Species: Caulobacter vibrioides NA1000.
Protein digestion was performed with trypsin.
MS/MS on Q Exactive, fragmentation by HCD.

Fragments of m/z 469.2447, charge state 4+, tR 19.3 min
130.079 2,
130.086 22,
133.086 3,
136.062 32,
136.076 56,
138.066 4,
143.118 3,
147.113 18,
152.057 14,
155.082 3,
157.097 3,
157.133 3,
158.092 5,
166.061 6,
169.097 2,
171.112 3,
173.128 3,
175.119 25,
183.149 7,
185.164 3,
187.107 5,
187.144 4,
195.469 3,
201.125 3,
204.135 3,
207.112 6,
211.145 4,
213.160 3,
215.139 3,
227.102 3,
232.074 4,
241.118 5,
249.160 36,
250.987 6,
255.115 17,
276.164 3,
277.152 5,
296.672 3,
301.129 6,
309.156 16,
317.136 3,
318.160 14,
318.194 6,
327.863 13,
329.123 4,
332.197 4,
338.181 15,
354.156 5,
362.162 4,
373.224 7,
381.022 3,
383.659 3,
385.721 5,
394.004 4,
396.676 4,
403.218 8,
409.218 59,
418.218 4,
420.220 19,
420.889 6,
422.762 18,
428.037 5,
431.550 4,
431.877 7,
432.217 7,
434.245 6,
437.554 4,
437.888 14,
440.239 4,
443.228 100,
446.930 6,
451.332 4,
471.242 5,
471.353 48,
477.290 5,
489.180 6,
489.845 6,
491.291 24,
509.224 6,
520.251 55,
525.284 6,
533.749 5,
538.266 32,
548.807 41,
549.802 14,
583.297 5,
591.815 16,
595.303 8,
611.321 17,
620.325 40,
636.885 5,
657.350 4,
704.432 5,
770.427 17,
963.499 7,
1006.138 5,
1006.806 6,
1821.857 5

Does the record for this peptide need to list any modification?
No modification to report.

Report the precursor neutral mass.
1872.950 Da, which is the difference m/z − 1.00728 multiplied by 4.

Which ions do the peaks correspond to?
136.076 [Imm-Y], 158.092 [y1-NH3], 175.119 [y1], 249.160 [a2], 277.152 [b2], 309.156 [y5-H2O++], 318.160 [y5++], 338.181 [y2], 385.721 [b6++], 409.218 [y3], 434.245 [b7++], 520.251 [y4-H2O], 538.266 [y4], 583.297 [b10-NH3++], 591.815 [b10++], 611.321 [b11-H2O++], 620.325 [b11++], 657.350 [b5], 770.427 [b6]

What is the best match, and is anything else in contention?
YISHRLPLSDGPEAYR, 0.99

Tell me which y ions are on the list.
y1, y2, y3, y4 and y5.

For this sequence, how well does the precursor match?
The expected m/z is 469.2443, making the error +0.8 ppm.

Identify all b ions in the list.
b2, b5, b6, b7, b10 and b11.